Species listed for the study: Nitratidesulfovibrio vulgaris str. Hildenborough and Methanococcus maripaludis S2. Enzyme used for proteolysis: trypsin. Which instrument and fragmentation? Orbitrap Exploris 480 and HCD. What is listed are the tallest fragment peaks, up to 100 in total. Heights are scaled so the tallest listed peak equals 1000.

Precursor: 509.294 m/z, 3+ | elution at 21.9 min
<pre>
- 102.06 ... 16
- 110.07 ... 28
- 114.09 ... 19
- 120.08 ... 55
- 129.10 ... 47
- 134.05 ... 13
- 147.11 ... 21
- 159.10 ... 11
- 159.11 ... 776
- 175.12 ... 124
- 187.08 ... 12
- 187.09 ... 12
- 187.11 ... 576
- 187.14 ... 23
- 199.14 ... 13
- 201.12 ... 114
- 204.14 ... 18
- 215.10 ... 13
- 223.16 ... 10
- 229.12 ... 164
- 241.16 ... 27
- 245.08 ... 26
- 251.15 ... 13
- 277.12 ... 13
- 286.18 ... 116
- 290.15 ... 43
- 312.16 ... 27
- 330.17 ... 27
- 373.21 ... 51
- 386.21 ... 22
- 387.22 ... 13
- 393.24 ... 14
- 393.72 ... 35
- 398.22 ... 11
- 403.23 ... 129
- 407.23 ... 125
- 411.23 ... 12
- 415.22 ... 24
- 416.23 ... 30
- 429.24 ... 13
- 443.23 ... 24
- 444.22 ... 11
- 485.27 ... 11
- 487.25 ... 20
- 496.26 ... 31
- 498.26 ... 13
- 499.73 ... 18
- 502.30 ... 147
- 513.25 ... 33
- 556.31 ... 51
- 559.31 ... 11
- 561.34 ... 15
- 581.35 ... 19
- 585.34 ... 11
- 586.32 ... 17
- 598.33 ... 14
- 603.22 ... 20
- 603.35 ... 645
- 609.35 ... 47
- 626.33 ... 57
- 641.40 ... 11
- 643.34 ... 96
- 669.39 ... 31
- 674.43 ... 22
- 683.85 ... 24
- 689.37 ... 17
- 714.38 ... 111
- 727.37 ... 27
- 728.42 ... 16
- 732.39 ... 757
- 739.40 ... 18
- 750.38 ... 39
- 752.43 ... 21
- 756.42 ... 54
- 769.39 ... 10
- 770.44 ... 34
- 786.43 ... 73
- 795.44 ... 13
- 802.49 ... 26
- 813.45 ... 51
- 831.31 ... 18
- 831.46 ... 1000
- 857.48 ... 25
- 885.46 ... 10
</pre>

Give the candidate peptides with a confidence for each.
{"KGQEIITIGVNPEK": 0.99}

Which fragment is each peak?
[(102.06, "imm. E"), (129.10, "y1-18"), (147.11, "y1"), (187.11, "y3^2+"), (373.21, "y3"), (429.24, "y8^2+"), (487.25, "y4"), (556.31, "b5"), (586.32, "y5"), (598.33, "y11-17^2+"), (641.40, "a6"), (643.34, "y6"), (669.39, "b6"), (739.40, "y7-17"), (752.43, "b7-18"), (770.44, "b7"), (857.48, "y8")]

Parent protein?
Large ribosomal subunit protein uL16 (rpl10e, Q6LXR0, Methanococcus maripaludis), residues 128 to 141.

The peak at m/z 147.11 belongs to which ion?
At m/z 147.11: y1, corresponding to the last residue (K), charge 1+.

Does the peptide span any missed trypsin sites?
The peptide has 1, after K1.